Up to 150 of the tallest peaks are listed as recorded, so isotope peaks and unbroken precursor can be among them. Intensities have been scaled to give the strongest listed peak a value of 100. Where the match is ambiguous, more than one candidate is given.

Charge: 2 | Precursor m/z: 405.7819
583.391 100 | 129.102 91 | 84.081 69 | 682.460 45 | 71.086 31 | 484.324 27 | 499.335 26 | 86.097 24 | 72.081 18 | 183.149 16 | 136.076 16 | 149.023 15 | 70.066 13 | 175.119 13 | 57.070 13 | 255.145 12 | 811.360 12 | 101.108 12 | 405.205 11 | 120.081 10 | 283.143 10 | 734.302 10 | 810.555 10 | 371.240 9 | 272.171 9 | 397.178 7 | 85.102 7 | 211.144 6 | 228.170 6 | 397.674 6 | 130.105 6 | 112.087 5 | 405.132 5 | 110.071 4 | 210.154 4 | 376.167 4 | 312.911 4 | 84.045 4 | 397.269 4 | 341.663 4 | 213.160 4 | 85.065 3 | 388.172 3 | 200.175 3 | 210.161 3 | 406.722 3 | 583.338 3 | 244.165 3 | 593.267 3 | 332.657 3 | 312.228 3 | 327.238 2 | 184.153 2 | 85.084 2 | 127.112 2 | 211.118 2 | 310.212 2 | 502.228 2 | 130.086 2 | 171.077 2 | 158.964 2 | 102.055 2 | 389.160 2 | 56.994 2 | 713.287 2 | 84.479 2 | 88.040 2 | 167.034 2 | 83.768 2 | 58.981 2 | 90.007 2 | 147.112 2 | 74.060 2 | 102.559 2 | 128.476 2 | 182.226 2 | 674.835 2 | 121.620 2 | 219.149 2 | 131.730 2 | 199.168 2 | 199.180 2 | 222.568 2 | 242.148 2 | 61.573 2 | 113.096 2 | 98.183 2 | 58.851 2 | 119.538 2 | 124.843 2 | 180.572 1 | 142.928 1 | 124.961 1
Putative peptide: KVVIVPR
Probability correct: 0.99
Elemental formula: C38H71N11O8
Theoretical neutral mass: 809.5487 Da
Error: +0.7 ppm
Bonds covered: 6 of 6
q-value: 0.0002
Protein match: Flavin prenyltransferase UbiX (ubiX, A0A060HHC5)
Protein positions: 134-140
Taxon: Nitrososphaera viennensis
Order not shown by the fragments: none
Labelled peaks: 175.119 [y1], 272.171 [y2], 371.240 [y3], 484.324 [y4], 583.391 [y5], 682.460 [y6], 228.170 [b2], 327.238 [b3], 255.145 [y2-NH3], 210.161 [b2-H2O], 211.144 [b2-NH3], 310.212 [b3-NH3], 101.108 [a1], 200.175 [a2], 397.269 [precursor-NH3++], 810.555 [precursor], 312.228 [int. VVI], 70.066 [P immonium], 72.081 [V immonium], 84.081 [K-NH3 immonium], 86.097 [L/I immonium], 112.087 [R-NH3 immonium], 85.084 [K-NH3 immonium 13C]

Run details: The sample under study is from Nitrososphaera viennensis EN76. Recorded for this sample: strain: EN76; material: membrane fraction; medium: freshwater medium with ammonium chloride and pyruvate; setting: continuous bioreactor culture; extract: n-dodecyl-beta-D-maltoside solubilised membrane proteins, gel bands. Digestion: trypsin. Acquired on Q Exactive HF. Fragment peaks have been charge-reduced to 1+ wherever their charge could be determined.